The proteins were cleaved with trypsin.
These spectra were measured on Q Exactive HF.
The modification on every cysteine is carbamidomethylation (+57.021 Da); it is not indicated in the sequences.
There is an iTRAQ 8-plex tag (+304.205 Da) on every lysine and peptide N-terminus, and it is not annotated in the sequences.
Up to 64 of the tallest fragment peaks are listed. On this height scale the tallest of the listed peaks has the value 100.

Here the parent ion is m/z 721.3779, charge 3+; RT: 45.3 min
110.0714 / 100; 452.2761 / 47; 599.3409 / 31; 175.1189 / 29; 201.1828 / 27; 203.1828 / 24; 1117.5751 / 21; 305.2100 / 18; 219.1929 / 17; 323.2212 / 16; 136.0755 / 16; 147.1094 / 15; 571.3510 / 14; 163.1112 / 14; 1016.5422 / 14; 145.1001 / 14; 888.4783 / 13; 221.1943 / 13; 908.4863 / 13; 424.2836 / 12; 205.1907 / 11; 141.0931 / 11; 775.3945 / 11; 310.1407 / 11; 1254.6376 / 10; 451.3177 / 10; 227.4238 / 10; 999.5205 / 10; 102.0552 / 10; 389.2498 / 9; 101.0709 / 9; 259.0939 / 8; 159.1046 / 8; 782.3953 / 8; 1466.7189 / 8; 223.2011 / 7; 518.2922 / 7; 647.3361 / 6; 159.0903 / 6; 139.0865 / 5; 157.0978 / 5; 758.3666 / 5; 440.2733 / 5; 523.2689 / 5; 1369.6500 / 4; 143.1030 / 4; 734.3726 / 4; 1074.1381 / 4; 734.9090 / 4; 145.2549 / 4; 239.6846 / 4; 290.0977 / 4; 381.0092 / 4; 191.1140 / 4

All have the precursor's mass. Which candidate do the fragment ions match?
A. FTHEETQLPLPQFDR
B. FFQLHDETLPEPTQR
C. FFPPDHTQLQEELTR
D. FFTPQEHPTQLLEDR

Chosen: C (FFPPDHTQLQEELTR). Count of matched b and y ions: 3 for A, 4 for B, 16 for C and 4 for D.

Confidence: 0.99
Matched peaks: 101.0709 is imm Q, 102.0552 is imm E, 110.0714 is imm H, 175.1189 is y1, 259.0939 is internal EE, 305.2100 is intact tag, 310.1407 is internal PPD, 389.2498 is y3, 424.2836 is a1, 452.2761 is b1, 518.2922 is y4, 523.2689 is b6^2, 571.3510 is a2, 599.3409 is b2, 647.3361 is y5, 758.3666 is y6-NH3, 775.3945 is y6, 782.3953 is y13^2, 888.4783 is y7, 908.4863 is b5, 999.5205 is y8-NH3, 1016.5422 is y8, 1117.5751 is y9, 1254.6376 is y10, 1369.6500 is y11, 1466.7189 is y12